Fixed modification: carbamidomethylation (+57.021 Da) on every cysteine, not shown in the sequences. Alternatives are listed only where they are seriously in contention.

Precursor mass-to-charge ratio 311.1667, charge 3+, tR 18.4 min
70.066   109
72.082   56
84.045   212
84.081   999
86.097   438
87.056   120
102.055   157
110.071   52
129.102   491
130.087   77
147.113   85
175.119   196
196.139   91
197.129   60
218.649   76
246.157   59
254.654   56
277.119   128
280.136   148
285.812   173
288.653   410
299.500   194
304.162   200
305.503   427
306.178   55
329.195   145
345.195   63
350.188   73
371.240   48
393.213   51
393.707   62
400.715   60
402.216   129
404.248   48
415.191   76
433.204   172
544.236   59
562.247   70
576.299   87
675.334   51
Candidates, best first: {"QKEIEER": "more likely than not", "NQIGDKEK": "less likely"}
Peak assignments, taking the likeliest candidate: y1 at 175.119; y2 at 304.162; y3 at 433.204; y5 at 675.334; y6^2+ at 402.216; y3-H2O at 415.191; y6-H2O^2+ at 393.213; y6-NH3^2+ at 393.707; immonium E-H2O at 84.045; immonium K-NH3 at 84.081; immonium L/I at 86.097; immonium E at 102.055

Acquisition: organism=Homo sapiens. For digestion, trypsin was used. Data were collected with HCD fragmentation on Q Exactive HF.